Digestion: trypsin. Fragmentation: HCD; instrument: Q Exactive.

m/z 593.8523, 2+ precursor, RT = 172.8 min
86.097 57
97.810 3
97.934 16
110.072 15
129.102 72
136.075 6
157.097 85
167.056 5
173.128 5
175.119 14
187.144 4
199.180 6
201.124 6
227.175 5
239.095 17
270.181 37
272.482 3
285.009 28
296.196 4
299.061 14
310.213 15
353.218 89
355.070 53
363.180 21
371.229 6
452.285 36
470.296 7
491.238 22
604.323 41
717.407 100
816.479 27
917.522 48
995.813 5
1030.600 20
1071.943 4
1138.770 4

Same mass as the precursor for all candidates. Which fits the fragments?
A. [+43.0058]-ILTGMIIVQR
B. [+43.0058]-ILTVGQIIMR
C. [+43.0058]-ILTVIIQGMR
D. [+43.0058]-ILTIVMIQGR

(C)
Matched ions (b and y): 7 for A, 9 for B, 12 for C and 8 for D.

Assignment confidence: 90%
Interpreted peaks: 86.10: L/I immonium | 129.10: a1 | 157.10: b1 | 173.13: int TV-28 | 175.12: y1 | 199.18: int II-28 | 201.12: int TV | 227.18: int II | 270.18: b2 | 353.22: b3-18 | 363.18: y3 | 371.23: b3 | 452.29: b4-18 | 470.30: b4 | 491.24: y4 | 604.32: y5 | 717.41: y6 | 816.48: y7 | 917.52: y8 | 1030.60: y9